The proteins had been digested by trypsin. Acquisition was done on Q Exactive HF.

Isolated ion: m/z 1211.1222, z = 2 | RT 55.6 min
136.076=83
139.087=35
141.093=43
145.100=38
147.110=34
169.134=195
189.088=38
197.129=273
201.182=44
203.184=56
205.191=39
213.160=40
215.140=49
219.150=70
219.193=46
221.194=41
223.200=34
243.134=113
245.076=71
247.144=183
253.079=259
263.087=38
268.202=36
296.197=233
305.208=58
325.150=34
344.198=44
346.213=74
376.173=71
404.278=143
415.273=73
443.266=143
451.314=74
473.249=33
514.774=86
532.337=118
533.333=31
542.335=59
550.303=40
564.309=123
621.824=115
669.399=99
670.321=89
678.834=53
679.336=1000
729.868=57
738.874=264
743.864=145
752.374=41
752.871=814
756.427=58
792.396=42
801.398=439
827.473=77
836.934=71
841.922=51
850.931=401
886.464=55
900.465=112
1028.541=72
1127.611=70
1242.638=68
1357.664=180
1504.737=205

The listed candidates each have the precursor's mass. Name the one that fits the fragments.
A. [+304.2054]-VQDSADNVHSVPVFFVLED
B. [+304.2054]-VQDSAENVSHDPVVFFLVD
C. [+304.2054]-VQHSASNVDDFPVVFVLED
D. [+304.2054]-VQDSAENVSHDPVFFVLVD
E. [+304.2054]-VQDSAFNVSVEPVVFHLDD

C ([+304.2054]-VQHSASNVDDFPVVFVLED). The number of matched b and y ions is 7 for A, 5 for B, 18 for C, 5 for D and 2 for E.

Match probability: 99%
Peak annotations:
ion	m/z
int. PV-CO	169.13
int. PV	197.13
int. VL	213.16
int. LE-CO	215.14
int. VF-CO	219.15
int. LE	243.13
y2-H2O	245.08
int. VF	247.14
y2	263.09
int. PVV	296.20
int. FPV	344.20
int. VVF	346.21
y3	376.17
b1	404.28
int. FPVV	443.27
b2	532.34
int. PVVFV	542.34
b9++	621.82
b3	669.40
b10++	679.34
b11-H2O++	743.86
b11++	752.87
b4	756.43
b12-H2O++	792.40
b12++	801.40
b5	827.47
b13-H2O++	841.92
b13++	850.93
b14++	900.47
b7	1028.54
b8	1127.61
b9	1242.64
b10	1357.66
b11	1504.74